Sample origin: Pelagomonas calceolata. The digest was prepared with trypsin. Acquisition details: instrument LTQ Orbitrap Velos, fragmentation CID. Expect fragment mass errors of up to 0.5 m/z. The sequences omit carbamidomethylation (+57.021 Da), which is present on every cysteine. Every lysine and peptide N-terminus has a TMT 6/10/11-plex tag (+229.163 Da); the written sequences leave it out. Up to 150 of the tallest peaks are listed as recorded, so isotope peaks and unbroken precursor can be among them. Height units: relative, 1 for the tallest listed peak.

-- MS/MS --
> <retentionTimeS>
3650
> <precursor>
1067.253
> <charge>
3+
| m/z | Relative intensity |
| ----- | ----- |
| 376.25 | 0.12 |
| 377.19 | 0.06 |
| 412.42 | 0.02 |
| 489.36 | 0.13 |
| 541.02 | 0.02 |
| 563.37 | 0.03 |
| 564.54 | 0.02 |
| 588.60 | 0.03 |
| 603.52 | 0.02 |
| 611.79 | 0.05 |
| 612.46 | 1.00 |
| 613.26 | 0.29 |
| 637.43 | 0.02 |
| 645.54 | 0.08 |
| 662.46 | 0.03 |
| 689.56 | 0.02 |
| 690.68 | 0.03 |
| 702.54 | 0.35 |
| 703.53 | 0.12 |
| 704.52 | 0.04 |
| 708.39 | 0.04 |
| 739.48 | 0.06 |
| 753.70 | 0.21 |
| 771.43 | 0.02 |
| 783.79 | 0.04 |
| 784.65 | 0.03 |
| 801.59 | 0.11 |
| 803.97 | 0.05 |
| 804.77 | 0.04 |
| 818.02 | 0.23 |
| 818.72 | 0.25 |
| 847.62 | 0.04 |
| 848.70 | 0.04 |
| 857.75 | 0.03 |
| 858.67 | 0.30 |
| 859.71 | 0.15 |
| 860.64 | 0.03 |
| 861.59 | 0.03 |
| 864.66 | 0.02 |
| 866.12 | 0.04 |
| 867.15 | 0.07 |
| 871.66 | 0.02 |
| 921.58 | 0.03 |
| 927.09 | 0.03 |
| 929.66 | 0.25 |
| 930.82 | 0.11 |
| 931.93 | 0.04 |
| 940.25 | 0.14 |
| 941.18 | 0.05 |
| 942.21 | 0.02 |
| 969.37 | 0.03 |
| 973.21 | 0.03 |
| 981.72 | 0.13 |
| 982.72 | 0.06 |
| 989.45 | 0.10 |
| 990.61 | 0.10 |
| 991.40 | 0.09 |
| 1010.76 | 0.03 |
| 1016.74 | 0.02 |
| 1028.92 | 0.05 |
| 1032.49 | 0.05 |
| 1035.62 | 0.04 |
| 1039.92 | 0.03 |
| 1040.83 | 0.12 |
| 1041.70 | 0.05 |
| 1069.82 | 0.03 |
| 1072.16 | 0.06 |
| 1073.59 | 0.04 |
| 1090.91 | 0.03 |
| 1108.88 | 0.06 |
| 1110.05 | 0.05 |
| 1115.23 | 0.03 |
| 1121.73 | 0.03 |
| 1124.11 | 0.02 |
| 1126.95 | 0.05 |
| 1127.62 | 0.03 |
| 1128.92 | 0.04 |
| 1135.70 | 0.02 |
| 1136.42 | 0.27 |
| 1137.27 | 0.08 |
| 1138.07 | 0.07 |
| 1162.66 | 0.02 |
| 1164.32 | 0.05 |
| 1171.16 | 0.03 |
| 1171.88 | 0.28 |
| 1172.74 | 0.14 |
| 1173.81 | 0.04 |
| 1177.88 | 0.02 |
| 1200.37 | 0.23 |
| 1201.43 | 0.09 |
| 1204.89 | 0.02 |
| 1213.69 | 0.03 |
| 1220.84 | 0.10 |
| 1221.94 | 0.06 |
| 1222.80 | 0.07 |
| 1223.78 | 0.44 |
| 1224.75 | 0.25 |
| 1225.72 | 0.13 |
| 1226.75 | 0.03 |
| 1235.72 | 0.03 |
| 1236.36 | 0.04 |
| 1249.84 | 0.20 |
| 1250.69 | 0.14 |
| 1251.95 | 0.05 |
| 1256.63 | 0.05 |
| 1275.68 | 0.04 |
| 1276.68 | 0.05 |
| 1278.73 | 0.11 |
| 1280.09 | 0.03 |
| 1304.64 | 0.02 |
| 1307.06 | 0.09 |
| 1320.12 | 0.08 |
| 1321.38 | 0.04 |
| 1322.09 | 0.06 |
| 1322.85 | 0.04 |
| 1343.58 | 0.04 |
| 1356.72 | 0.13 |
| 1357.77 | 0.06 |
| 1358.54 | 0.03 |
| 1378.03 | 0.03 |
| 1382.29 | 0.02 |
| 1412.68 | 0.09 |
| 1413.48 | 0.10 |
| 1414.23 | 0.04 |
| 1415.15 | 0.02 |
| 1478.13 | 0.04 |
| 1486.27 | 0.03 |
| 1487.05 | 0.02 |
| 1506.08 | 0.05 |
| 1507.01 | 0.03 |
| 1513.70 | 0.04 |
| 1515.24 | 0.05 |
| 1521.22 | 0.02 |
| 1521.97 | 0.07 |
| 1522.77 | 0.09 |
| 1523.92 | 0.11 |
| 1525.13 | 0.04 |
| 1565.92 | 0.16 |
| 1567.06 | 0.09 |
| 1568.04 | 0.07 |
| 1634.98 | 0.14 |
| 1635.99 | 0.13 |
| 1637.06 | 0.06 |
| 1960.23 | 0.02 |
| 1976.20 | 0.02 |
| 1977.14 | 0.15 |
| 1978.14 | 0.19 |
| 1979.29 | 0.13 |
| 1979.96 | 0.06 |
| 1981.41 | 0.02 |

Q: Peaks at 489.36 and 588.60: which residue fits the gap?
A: With a residue mass of 99.07, valine (V) matches the gap of 99.24.

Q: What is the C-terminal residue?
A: Lysine (K).

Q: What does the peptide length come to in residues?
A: It has 23 residues.

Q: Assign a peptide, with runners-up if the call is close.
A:
1. FWSTKDPGQEPFTYQAGVGGVIK 99%

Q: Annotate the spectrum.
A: 376.25 y1, 489.36 y2, 563.37 b2, 588.60 y3, 612.46 b6^2+, 645.54 y4, 702.54 y5, 703.53 y5 isotope, 753.70 b9^2+, 801.59 y6, 818.02 b10^2+, 858.67 y7, 859.71 y7 isotope, 929.66 y8, 930.82 y8 isotope, 940.25 b12^2+, 981.72 b13-H2O^2+, 989.45 y17^2+, 1072.16 b14^2+, 1136.42 b15^2+, 1171.88 b16^2+, 1200.37 b17^2+, 1220.84 y10, 1221.94 y10 isotope, 1223.78 b6, 1224.75 b6 isotope, 1249.84 b18^2+, 1307.06 b20^2+, 1412.68 b22^2+ or y22^2+, 1565.92 y13, 1567.06 y13 isotope, 1634.98 b10, 1635.99 b10 isotope, 1977.14 y17, 1978.14 y17 isotope